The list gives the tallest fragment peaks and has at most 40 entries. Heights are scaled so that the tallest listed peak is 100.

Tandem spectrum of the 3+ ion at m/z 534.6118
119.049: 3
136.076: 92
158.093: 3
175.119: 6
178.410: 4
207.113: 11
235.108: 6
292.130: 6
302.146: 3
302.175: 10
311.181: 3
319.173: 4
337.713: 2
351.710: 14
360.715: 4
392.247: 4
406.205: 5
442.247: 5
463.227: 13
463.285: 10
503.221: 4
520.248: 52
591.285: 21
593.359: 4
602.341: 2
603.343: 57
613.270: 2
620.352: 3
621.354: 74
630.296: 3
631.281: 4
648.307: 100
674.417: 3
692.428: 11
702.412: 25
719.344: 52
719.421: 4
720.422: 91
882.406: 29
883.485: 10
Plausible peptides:
* (tmtpro)-SAASVYAGAGGSGSR | confident
Monoisotopic mass: 1600.8130 Da
Precursor mass error: +0.4 ppm
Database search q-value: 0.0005
Taxon: Homo sapiens
Annotation: 136.076 (Imm-Y), 158.093 (y1-NH3+), 175.119 (y1+), 207.113 (int(YA-CO)), 235.108 (int(YA)), 292.130 (int(YAG)), 302.146 (y3-NH3+), 319.173 (y3+), 392.247 (b1+), 406.205 (y4+), 463.227 (y5+), 463.285 (b2+), 503.221 (y6-NH3+), 520.248 (y6+), 591.285 (y7+), 593.359 (a4+), 603.343 (b4-H2O+), 621.354 (b4+), 630.296 (y8-H2O+), 631.281 (y8-NH3+), 648.307 (y8+), 692.428 (a5+), 702.412 (b5-H2O+), 719.344 (y9+), 720.422 (b5+), 882.406 (y10+), 883.485 (b6+)

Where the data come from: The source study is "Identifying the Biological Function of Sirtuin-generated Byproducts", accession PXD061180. Source organism: Homo sapiens. Sample conditions: strain: HCT116; material: cell lysate; extract: soluble fraction after 48-58 °C heat gradient; multiplexed treatments: water control, O-acetyl-ADP-ribose, ADP-ribose, nicotinamide, NAD, AMP (1 mM each). The digesting enzyme was trypsin. Mass spectrometer Orbitrap Fusion Lumos, fragmentation HCD.